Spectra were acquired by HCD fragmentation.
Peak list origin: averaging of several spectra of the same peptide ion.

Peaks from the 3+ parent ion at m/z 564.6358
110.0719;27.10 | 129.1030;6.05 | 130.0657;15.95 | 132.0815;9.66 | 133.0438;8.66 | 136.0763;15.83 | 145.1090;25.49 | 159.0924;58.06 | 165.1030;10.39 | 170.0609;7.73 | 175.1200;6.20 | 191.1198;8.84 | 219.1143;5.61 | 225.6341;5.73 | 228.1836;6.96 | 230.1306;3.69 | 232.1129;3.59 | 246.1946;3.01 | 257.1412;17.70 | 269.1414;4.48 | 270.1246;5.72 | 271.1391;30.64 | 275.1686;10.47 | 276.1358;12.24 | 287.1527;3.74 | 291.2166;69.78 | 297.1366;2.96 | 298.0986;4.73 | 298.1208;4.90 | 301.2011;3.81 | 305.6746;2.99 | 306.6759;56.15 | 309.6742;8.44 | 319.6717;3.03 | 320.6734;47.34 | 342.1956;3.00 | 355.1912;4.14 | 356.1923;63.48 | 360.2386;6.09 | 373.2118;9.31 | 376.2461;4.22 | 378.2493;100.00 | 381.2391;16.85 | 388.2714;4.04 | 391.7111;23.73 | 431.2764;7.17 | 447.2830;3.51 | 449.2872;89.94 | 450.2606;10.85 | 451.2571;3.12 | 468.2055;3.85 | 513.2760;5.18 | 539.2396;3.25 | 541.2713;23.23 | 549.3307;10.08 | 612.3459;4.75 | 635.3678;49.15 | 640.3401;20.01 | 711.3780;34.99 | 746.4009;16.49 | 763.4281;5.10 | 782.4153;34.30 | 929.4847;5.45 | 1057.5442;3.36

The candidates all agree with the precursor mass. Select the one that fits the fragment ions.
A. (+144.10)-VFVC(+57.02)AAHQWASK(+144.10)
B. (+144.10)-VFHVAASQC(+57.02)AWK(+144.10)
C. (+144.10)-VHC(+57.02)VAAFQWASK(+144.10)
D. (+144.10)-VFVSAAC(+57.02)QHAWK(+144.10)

Choice C ((+144.10)-VHC(+57.02)VAAFQWASK(+144.10)).

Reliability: secure
Fragment matches:
y1	291.2166
y2	378.2493
y3	449.2872
y4	635.3678
y5	763.4281
b2	381.2391
b3	541.2713
b3++	271.1391
b4	640.3401
b4++	320.6734
b5	711.3780
b5++	356.1923
b6	782.4153
b6++	391.7111
b7	929.4847
b8	1057.5442
y2-H2O	360.2386
y3-H2O	431.2764
y4-NH3++	309.6742
y5-NH3	746.4009
y5-H2O++	373.2118
a3	513.2760
a4	612.3459
AF-CO internal	191.1198
AF internal	219.1143
FQ internal	276.1358
HC(+57.02) internal	298.0986
HC(+57.02)VA internal	468.2055
imm(H)	110.0719
imm(C(cam))	133.0438
imm(W)	159.0924
cleaved tag	145.1090